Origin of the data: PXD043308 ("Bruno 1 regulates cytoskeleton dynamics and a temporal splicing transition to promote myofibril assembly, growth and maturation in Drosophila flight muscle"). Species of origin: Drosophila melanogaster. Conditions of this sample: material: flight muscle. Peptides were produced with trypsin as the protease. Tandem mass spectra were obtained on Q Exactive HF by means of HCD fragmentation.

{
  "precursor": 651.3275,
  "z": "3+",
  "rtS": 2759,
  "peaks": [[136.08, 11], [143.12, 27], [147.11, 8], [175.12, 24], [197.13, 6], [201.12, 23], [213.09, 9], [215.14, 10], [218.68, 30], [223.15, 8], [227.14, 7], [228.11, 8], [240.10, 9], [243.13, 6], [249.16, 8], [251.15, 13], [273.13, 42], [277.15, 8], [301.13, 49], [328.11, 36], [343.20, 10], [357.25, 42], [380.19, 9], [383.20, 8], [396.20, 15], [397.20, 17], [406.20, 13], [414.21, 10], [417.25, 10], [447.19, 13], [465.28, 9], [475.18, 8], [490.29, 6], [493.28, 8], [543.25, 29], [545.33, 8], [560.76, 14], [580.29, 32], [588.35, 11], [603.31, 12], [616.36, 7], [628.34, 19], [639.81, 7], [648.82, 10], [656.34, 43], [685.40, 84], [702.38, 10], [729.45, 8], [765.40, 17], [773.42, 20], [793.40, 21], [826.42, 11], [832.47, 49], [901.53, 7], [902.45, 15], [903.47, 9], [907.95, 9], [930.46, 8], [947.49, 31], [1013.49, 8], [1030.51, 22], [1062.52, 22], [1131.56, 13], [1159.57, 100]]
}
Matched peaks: y(1) at 175.12, y(4) at 588.35, y(5) at 685.40, y(5)^2+ at 343.20, y(6) at 832.47, y(7) at 947.49, y(8) at 1062.52, y(9) at 1159.57, y(9)^2+ at 580.29, y(10)^2+ at 648.82, y(13)^2+ at 826.42, y(14)^2+ at 907.95, b(2) at 301.13, b(3) at 414.21, b(4) at 543.25, b(5) at 656.34, b(6) at 793.40, b(6)^2+ at 397.20, b(9)^2+ at 560.76, y(7)-NH3 at 930.46, y(10)-H2O^2+ at 639.81, b(3)-H2O at 396.20, a(2) at 273.13, a(5) at 628.34, a(6) at 765.40, internal PV at 197.13, internal PD at 213.09, internal IE-CO at 215.14, internal LH-CO at 223.15, internal IE at 243.13, internal YI-CO at 249.16, internal LH at 251.15, internal YI at 277.15, internal PDD at 328.11, internal ELH at 380.19, internal YIE at 406.20, internal PDDF at 475.18, internal IELH at 493.28, immonium Y at 136.08
Leading candidate: HYIELHPDDFPVK[+57.0215]ER 0.65; or HYIELHPDDFPVKE[+57.0215]R 0.10; or other 0.25
Too few site-determining ions to place the modification firmly.